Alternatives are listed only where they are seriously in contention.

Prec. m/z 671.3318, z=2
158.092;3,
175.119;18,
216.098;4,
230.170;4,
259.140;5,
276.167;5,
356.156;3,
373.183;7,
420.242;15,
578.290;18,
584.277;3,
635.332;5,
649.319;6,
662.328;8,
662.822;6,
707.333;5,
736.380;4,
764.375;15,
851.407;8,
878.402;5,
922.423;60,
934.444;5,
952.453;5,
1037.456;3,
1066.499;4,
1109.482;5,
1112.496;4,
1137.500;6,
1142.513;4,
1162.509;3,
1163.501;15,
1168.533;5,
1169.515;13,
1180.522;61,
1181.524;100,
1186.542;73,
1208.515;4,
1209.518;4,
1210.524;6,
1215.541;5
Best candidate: (tmtpro)-DTNESTNTR [99%]
Modifications: a TMTpro tag on the N-terminus
Elemental formula: C46[13C]7H89N15[15N]2O23
Theoretical neutral mass: 1340.6493 Da
Mass error: -0.2 ppm
Share of listed intensity explained: 37%
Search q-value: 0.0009
Protein match: Transmembrane emp24 domain-containing protein 10 (Tmed10, Q9D1D4)
Residues: 177-185
Protein's organism: Mus musculus
Precursor neutral mass: 1340.649 Da
Residues whose order the peaks leave open: T2-N3
Fragment ions:
175.12 → y1
276.17 → y2
578.29 → y5
707.33 → y6
922.42 → y8
420.24 → b1
635.33 → b3
764.38 → b4
851.41 → b5
952.45 → b6
1066.50 → b7
158.09 → y1-NH3
259.14 → y2-NH3
373.18 → y3-NH3
934.44 → b6-H2O
736.38 → a4
662.33 → p-H2O++
662.82 → p-NH3++

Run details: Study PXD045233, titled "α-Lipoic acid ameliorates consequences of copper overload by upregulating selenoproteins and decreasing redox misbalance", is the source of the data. The specimen is from Mus musculus. Experimental condition: strain: 3T3-L1; material: preadipocytes; method: TMTpro labelling, no fractionation. Digestion protease: trypsin. The technique used to fragment the peptides was HCD.